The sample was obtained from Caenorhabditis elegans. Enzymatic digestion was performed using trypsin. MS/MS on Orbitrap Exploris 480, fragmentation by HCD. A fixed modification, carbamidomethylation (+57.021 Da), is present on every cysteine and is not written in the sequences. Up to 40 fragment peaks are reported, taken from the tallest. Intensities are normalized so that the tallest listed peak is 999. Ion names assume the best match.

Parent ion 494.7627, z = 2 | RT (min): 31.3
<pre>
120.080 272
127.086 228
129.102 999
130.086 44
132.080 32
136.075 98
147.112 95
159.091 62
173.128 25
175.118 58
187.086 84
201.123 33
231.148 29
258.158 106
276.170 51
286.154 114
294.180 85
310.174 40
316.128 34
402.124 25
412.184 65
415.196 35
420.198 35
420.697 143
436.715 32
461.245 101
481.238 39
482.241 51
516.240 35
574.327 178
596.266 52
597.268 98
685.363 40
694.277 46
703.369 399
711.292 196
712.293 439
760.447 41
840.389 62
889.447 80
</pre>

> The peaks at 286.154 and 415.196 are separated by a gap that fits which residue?
Delta = 129.042; match: glutamate (E) (residue mass 129.043).

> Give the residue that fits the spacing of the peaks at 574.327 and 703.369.
The residue matching the gap of 129.042 is glutamate (E), residue mass 129.043.

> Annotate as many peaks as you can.
| m/z | ion |
|---|---|
| 175.118 | y_1 +R |
| 461.245 | y_4 +SAQ |
| 574.327 | y_5 +L |
| 703.369 | y_6 +E |
| 889.447 | y_7 +W |
| 286.154 | b_2 +VW |
| 415.196 | b_3 +E |
| 685.363 | y_6-H2O |
| 436.715 | y_7-NH3^2 |
| 258.158 | a_2 |
| 516.240 | int WELS |
| 159.091 | immonium W |

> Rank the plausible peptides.
  VWELSAQR - firm, 99%

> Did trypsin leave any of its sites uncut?
No.

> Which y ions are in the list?
y1, y4, y5, y6 and y7.

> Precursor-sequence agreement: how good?
Calculated m/z 494.7642 implies an error of -3.0 ppm.